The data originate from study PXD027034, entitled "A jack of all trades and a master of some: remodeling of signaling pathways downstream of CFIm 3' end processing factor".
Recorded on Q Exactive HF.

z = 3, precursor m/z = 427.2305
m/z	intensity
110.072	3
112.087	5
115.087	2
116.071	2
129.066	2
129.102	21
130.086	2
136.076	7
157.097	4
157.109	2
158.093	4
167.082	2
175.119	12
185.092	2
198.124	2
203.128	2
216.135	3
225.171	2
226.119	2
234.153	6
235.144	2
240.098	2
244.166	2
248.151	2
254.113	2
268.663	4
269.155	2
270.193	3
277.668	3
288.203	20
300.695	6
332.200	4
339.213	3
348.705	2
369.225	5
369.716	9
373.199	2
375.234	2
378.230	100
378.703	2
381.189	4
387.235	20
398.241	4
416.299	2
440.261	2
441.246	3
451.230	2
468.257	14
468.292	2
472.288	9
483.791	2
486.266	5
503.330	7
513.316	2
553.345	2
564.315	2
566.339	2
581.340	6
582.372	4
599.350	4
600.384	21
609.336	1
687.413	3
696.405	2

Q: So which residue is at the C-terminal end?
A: R (arginine).

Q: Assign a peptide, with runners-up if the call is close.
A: LLEARLT[Phospho]DLR (prob. 95%)

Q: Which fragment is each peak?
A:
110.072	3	n/a
112.087	5	imm R-NH3
115.087	2	n/a
116.071	2	n/a
129.066	2	n/a
129.102	21	n/a
130.086	2	n/a
136.076	7	n/a
157.097	4	n/a
157.109	2	y(1)-H2O
158.093	4	y(1)-NH3
167.082	2	n/a
175.119	12	y(1)
185.092	2	n/a
198.124	2	n/a
203.128	2	n/a
216.135	3	n/a
225.171	2	n/a
226.119	2	n/a
234.153	6	n/a
235.144	2	n/a
240.098	2	n/a
244.166	2	n/a
248.151	2	n/a
254.113	2	n/a
268.663	4	n/a
269.155	2	n/a
270.193	3	y(2)-H2O
277.668	3	n/a
288.203	20	y(2)
300.695	6	n/a
332.200	4	n/a
339.213	3	n/a
348.705	2	n/a
369.225	5	n/a
369.716	9	n/a
373.199	2	n/a
375.234	2	n/a
378.230	100	y(6)-H3PO4^2+
378.703	2	n/a
381.189	4	n/a
387.235	20	n/a
398.241	4	n/a
416.299	2	n/a
440.261	2	n/a
441.246	3	n/a
451.230	2	n/a
468.257	14	n/a
468.292	2	n/a
472.288	9	n/a
483.791	2	n/a
486.266	5	y(4)-H3PO4
503.330	7	n/a
513.316	2	n/a
553.345	2	n/a
564.315	2	n/a
566.339	2	b(5)-NH3
581.340	6	n/a
582.372	4	n/a
599.350	4	y(5)-H3PO4
600.384	21	n/a
609.336	1	n/a
687.413	3	n/a
696.405	2	n/a
Probable second peptide in the scan: SKLS[Phospho]PSPSLRK [z=3] - b(2) 216.135, y(3) 416.299, y(4) 503.330, y(5) 600.384, y(6) 687.413